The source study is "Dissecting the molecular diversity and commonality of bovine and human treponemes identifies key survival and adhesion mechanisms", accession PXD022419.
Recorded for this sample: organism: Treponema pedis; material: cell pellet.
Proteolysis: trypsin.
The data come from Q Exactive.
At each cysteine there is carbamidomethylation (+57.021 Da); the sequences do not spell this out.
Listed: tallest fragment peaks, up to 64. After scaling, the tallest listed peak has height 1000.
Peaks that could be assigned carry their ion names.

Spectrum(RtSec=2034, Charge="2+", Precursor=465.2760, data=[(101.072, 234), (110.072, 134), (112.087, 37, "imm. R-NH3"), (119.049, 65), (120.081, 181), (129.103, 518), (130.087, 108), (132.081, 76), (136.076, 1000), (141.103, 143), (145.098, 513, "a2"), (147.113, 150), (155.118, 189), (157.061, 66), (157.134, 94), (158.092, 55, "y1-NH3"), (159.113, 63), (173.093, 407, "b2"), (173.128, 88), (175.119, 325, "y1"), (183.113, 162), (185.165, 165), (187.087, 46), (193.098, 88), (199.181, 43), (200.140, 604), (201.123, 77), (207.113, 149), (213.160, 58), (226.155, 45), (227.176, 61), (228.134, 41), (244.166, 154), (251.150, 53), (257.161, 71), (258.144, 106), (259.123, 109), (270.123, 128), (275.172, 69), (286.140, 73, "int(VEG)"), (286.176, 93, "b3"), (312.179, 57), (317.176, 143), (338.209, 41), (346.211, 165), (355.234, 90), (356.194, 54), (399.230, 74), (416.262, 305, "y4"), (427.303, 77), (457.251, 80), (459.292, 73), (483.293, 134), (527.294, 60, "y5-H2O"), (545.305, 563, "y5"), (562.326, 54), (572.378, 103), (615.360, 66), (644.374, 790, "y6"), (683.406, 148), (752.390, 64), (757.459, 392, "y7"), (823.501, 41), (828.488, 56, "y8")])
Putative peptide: TAIVEGLAR
Conf.: 99%
Modified residues: none | Elemental formula: C40H72N12O13 | Monoisotopic mass: 928.5342 Da | Matched intensity: 35% | Cleavages seen: 6 of 8 | Precursor neutral mass: 928.537 Da | Order not shown by the fragments: G6-A8
Probably co-isolated: NIQLLAQK [z=2] - 147.113 (y1), 228.134 (b2), 275.172 (y2), 346.211 (y3), 356.194 (b3), 459.292 (y4), 572.378 (y5)